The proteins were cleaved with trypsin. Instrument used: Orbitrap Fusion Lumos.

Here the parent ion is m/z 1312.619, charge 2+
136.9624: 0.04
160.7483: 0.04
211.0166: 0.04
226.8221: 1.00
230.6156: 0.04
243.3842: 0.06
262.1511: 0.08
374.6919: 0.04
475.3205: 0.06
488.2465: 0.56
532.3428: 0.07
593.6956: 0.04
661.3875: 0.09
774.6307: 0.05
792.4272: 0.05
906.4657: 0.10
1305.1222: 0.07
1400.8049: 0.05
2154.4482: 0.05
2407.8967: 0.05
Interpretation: (tmtpro)-GLGEMNPEQLWETTMDPESR, 90%
Mods: a TMTpro tag on the N-terminus; Formula: C105[13C]7H175N27[15N]2O39S2; Calculated monoisotopic mass: 2623.2219 Da; Explained intensity: 39%; Bond coverage: 7 of 19; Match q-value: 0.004; Neutral mass: 2623.223 Da; Order taken from the database: G1-L2, P7-D16, P17-E18, S19-R20
Identified fragments:
- y2+ +SR, 262.1511
- y4+ +PE, 488.2465
- b2+ +(tmtpro)-GL, 475.3205
- b3+ +G, 532.3428
- b4+ +E, 661.3875
- b5+ +M, 792.4272
- b6+ +N, 906.4657